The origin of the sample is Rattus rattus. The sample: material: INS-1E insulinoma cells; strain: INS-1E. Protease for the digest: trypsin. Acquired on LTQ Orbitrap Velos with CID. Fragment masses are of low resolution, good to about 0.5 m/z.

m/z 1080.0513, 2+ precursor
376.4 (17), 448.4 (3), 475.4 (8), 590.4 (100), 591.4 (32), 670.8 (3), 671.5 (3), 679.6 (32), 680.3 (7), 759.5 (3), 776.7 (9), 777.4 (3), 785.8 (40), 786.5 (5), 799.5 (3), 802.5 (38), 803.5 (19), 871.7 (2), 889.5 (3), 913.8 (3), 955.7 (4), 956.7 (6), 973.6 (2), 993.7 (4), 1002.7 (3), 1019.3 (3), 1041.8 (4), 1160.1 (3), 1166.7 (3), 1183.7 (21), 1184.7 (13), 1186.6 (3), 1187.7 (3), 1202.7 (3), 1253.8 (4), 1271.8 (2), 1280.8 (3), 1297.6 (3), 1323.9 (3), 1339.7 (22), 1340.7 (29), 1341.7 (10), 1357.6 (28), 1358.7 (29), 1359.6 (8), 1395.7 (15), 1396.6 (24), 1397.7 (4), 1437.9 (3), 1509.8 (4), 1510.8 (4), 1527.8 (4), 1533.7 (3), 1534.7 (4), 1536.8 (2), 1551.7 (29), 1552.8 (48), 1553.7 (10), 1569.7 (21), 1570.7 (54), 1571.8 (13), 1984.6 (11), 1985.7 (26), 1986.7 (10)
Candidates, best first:
  [iTRAQ8plex]-AVDPDSPAEASGLRAQDR - 90%
Mods: an iTRAQ 8-plex tag on the N-terminus
Chemical formula: C82[13C]7H147N28[15N]O33
Backbone bonds with an ion: 6 of 17
Neutral mass: 2158.088 Da
Assigned peaks:
973.6 y9
1357.6 y13
679.6 y13++
1569.7 y15
785.8 y15++
376.4 b1
475.4 b2
590.4 b3
802.5 b5
889.5 b6
1186.6 b9
1339.7 y13-H2O
1340.7 y13-NH3
1551.7 y15-H2O
1552.8 y15-NH3
776.7 y15-H2O++
591.4 b3 iso1
803.5 b5 iso1
1341.7 y13-NH3 iso1
1358.7 y13 iso1
1553.7 y15-NH3 iso1